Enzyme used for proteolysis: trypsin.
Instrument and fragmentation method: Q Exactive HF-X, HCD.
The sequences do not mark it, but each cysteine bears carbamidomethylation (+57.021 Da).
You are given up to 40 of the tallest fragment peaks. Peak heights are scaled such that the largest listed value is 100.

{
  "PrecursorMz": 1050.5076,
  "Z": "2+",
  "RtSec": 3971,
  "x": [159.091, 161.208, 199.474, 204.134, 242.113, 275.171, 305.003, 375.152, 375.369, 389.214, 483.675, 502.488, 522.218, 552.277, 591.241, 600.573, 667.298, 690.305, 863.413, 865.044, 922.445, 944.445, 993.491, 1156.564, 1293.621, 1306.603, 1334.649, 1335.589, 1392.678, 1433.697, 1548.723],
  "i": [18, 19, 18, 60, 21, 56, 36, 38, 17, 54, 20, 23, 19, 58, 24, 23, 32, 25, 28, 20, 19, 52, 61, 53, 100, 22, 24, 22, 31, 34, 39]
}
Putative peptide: STADFSVVHYAGVVDYNAGK (near certain)
Mods: none
Molecular formula: C94H138N24O31
Precursor mass error: +2.2 ppm
Intensity explained: 75%
Cleavages seen: 13 of 19
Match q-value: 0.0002
Precursor neutral mass: 2099.001 Da
Annotation: 204.13 -> y2 +GK, 275.17 -> y3 +A, 389.21 -> y4 +N, 552.28 -> y5 +Y, 667.30 -> y6 +D, 922.45 -> y9 +GVV, 993.49 -> y10 +A, 1156.56 -> y11 +Y, 1293.62 -> y12 +H, 1392.68 -> y13 +V, 375.15 -> b4, 522.22 -> b5 +F, 944.45 -> b9, 1334.65 -> b13, 1433.70 -> b14 +V, 1548.72 -> b15 +D, 242.11 -> b3-H2O, 591.24 -> b6-H2O, 690.31 -> b7-H2O